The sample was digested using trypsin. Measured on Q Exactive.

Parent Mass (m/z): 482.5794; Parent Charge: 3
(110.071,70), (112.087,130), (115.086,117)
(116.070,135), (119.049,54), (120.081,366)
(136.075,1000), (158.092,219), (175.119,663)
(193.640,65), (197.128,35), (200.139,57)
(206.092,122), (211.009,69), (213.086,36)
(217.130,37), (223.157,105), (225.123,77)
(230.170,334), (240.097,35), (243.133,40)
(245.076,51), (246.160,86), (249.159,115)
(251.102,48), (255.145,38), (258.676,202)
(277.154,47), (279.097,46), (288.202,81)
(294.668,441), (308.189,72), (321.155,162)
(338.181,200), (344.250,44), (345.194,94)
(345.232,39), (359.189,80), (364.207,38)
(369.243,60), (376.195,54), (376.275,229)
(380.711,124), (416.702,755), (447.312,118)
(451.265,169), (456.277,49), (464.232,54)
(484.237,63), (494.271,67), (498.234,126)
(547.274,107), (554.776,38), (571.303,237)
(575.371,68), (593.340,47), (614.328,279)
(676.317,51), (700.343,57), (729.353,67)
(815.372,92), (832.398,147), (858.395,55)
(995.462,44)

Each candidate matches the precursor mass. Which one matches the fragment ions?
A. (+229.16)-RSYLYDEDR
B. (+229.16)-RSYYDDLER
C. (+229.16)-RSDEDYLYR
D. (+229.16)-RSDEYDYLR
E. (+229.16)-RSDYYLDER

Answer: C, (+229.16)-RSDEDYLYR.

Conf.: 99%
What each peak is: 112.087: imm. R-NH3, 136.075: imm. Y, 158.092: y1-NH3, 175.119: y1, 193.640: b1++, 230.170: cleaved tag, 245.076: internal DE, 249.159: internal YL-CO, 251.102: internal DY-CO, 277.154: internal YL, 279.097: internal DY, 294.668: b3++, 321.155: y2-NH3, 338.181: y2, 359.189: b4++, 416.702: b5++, 451.265: y3, 456.277: b2-NH3, 498.234: b6++, 554.776: b7++, 571.303: b3-NH3, 614.328: y4, 700.343: b4-NH3, 729.353: y5, 815.372: b5-NH3, 832.398: b5, 858.395: y6, 995.462: b6